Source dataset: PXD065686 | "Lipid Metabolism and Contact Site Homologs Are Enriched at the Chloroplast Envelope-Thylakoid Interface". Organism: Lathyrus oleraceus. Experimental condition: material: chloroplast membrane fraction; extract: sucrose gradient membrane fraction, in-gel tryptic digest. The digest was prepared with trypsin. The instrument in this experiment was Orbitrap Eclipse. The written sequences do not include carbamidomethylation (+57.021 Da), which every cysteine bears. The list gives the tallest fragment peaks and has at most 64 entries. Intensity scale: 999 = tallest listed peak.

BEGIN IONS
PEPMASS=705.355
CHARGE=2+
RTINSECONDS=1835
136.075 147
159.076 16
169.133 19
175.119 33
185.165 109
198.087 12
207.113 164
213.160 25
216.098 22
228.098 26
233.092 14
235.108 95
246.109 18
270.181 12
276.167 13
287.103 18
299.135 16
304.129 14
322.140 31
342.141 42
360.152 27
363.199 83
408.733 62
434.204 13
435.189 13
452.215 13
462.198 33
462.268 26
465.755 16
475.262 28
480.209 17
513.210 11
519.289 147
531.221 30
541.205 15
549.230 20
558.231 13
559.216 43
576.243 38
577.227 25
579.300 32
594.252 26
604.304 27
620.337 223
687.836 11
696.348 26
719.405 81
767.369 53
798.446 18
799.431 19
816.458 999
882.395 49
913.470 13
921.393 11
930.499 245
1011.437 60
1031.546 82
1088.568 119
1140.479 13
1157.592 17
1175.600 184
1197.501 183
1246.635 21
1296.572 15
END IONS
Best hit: YASGTNPVTGVSTR 99%
PTMs: none | Elemental formula: C59H96N18O22 | Backbone bonds with an ion: 13 of 13 | Protein match: Thylakoid lumenal protein TL20.3, chloroplastic (KIW84_025236, A0A9D4YLC0) | Measured neutral mass: 1408.695 Da
Peak labels:
136.075  Y immonium
159.076  internal-AS
175.119  y1
198.087  internal-TN-H2O
207.113  a2
216.098  internal-TN
228.098  internal-SGT-H2O
235.108  b2
246.109  internal-SGT
276.167  y2
304.129  b3-H2O
322.140  b3
360.152  internal-SGTN
363.199  y3
408.733  y8^2
452.215  a5
462.198  b5-H2O
462.268  y4
465.755  y9^2
480.209  b5
519.289  y5
576.243  b6-H2O
577.227  b6-NH3
579.300  y12-H2O^2
594.252  b6
620.337  y6
696.348  prec-H2O^2
719.405  y7
798.446  y8-H2O
799.431  y8-NH3
816.458  y8
913.470  y9-NH3
930.499  y9
1031.546  y10
1088.568  y11
1157.592  y12-H2O
1175.600  y12
1246.635  y13